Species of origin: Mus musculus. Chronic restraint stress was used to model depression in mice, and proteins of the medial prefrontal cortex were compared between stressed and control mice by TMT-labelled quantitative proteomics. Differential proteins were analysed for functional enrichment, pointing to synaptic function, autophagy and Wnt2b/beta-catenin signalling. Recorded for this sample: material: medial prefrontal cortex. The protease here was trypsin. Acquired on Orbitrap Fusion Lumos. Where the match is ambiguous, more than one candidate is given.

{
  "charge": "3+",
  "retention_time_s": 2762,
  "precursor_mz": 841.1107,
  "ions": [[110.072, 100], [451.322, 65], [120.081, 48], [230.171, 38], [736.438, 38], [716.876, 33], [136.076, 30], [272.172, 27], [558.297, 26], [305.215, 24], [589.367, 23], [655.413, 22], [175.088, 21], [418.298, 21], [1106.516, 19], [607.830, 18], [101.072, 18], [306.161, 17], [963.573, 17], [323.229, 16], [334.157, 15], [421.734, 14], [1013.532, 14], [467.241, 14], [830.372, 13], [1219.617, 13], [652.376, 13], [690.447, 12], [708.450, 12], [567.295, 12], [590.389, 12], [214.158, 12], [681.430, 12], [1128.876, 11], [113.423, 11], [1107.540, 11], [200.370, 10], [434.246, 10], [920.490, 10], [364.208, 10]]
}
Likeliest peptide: (tmtpro)-IGNFLNYGSHTGDADGFK(tmtpro), probable
Formula: C101[13C]14H171N25[15N]4O34
Calculated monoisotopic mass: 2520.2894 Da
Cleavages seen: 7 of 17
From protein: Inverted formin-2 (Inf2, Q0GNC1)
Position in protein: 797-814
Taxon: Mus musculus
Measured neutral mass: 2520.310 Da
Stretches of unproven order: G2-N3, L5-N6, Y7-T11, G12-D15, G16-F17
Annotation:
- 110.072: imm H
- 120.081: imm F
- 136.076: imm Y
- 305.215: cleaved tag
- 418.298: b1
- 451.322: y1
- 589.367: b3
- 655.413: y3
- 736.438: b4
- 963.573: b6
- 1013.532: y7